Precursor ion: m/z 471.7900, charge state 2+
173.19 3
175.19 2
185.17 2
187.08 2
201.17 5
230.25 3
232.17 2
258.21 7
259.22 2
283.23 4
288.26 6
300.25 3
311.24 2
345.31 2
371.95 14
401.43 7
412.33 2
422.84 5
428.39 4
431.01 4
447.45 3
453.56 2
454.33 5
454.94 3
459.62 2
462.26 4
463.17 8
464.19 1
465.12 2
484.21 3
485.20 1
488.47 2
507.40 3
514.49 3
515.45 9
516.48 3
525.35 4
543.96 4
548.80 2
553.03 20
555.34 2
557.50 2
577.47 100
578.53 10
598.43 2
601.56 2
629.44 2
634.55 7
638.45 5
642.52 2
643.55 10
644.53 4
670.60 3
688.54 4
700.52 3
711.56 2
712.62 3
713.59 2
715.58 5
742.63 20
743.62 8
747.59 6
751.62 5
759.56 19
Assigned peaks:
- y7, 742.63
- y7++, 371.95
- y6, 643.55
- y5, 515.45
- y7 13C, 743.62
- b8-NH3, 751.62
- b2, 201.17
- b4, 428.39
- y6 13C, 644.53
- b3, 300.25
- a2, 173.19
- y5 13C, 516.48
- b6, 598.43
- y3, 345.31
Peptide call: TVVQGLIGR
Confidence in the match: very high, 99%
Other contenders: -
Molecular formula: C41H75N13O12
Mass error: -0.4 ppm
Intensity explained: 23%
Precursor neutral mass: 941.565 Da

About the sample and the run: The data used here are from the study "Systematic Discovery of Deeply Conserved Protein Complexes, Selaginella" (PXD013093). The sample originates from Selaginella moellendorffii. Digest: trypsin. Recorded on Orbitrap Fusion Lumos. Fragment m/z values are accurate only to about 0.5.